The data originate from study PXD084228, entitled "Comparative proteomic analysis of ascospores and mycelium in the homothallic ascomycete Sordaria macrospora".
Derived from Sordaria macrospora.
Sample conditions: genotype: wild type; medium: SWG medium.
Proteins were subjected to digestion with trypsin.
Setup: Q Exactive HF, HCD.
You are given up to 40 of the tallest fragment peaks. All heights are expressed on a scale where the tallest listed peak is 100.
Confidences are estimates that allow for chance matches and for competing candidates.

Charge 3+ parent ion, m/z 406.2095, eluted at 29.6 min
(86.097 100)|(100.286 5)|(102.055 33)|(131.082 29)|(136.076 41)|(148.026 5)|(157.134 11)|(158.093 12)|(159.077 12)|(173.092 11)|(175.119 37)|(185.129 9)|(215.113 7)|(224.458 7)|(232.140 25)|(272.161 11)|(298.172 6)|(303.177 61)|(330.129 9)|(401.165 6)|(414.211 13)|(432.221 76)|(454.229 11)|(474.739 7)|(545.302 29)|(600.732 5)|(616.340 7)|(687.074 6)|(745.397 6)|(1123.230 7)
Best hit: SALAEEALEAGR [firm]
Chemical formula: C50H85N15O20; Monoisotopic mass: 1215.6095 Da; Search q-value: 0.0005; Protein match: Clustered mitochondria protein homolog (CLU1, A0A8S8ZTN5); Residues: 893-904; Organism: Sordaria macrospora; Measured neutral mass: 1215.607 Da; Order not shown by the fragments: S1-A2, A4-E6
Peak annotations: 86.097 = L/I immonium, 432.221 = y(4), 303.177 = y(3), 175.119 = y(1), 102.055 = E immonium, 545.302 = y(5), 131.082 = a(2), 232.140 = y(2), 414.211 = y(4)-H2O, 159.077 = b(2), 158.093 = y(1)-NH3, 454.229 = b(5)-H2O, 157.134 = int AL-CO, 272.161 = b(3), 185.129 = int AL, 330.129 = int AEE, 215.113 = y(2)-NH3, 616.340 = y(6), 401.165 = int AEEA